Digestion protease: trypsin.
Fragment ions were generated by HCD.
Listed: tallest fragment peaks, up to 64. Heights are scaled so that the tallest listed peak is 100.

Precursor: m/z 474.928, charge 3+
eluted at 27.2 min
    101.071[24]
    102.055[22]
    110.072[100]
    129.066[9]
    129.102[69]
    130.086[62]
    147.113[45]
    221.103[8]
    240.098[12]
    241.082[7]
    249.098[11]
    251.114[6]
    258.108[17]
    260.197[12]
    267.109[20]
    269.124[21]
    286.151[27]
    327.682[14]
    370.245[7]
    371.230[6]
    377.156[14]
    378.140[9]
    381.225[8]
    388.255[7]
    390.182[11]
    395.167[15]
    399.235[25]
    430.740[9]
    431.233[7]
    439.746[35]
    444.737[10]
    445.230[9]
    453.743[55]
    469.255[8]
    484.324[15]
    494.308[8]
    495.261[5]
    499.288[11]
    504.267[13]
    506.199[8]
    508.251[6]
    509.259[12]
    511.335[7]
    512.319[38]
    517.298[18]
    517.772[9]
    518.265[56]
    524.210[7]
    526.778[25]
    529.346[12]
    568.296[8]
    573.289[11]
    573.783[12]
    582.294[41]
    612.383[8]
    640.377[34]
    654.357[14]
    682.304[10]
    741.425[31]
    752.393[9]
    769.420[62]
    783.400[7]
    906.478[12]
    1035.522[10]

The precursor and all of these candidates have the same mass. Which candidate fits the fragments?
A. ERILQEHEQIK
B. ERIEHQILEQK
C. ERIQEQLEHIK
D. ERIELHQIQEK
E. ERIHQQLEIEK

The answer is A. Matched b and y ions: 17 for A, 6 for B, 5 for C, 6 for D and 4 for E.

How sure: firm, 99%
Explained peaks: 147.113 -> y1, 260.197 -> y2, 388.255 -> y3, 517.298 -> y4, 654.357 -> y5, 327.682 -> y5++, 783.400 -> y6, 286.151 -> b2, 399.235 -> b3, 512.319 -> b4, 640.377 -> b5, 769.420 -> b6, 906.478 -> b7, 453.743 -> b7++, 1035.522 -> b8, 518.265 -> b8++, 582.294 -> b9++, 129.102 -> y1-H2O, 130.086 -> y1-NH3, 370.245 -> y3-H2O, 371.230 -> y3-NH3, 499.288 -> y4-H2O, 269.124 -> b2-NH3, 381.225 -> b3-H2O, 494.308 -> b4-H2O, 752.393 -> b6-NH3, 444.737 -> b7-H2O++, 445.230 -> b7-NH3++, 509.259 -> b8-H2O++, 573.289 -> b9-H2O++, 573.783 -> b9-NH3++, 102.055 -> a1, 484.324 -> a4, 612.383 -> a5, 741.425 -> a6, 469.255 -> p-NH3+++, 240.098 -> internal QE-H2O, 249.098 -> internal EH-H2O, 258.108 -> internal QE, 267.109 -> internal EH, 377.156 -> internal QEH-H2O, 395.167 -> internal QEH, 508.251 -> internal LQEH, 511.335 -> internal RILQ, 524.210 -> internal QEHE, 101.071 -> imm. Q, 110.072 -> imm. H